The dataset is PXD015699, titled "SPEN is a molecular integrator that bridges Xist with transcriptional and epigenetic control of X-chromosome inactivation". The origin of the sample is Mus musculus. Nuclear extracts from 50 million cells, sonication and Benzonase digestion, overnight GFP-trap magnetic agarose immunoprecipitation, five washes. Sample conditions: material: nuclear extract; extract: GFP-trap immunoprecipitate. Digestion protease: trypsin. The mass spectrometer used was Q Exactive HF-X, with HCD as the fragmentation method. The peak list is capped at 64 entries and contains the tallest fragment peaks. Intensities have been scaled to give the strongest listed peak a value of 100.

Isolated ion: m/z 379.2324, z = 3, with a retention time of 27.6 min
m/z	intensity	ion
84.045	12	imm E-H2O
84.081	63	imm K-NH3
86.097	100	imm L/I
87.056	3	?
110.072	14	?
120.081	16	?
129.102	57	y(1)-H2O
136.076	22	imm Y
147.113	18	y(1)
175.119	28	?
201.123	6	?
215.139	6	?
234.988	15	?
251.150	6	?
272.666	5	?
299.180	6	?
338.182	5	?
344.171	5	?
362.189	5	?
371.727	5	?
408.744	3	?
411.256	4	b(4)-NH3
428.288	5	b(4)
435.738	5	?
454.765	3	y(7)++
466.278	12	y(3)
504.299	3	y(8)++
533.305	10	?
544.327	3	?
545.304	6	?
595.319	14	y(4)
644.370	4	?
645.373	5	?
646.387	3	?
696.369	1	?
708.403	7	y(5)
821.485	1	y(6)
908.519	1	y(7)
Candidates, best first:
- KVSLLEYRK, probability 0.99
Modifications: none
Molecular formula: C52H90N14O14
Calculated monoisotopic mass: 1134.6761 Da
Bonds covered: 7 of 8
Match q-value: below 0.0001
Residues the ladder does not order: Y7-R8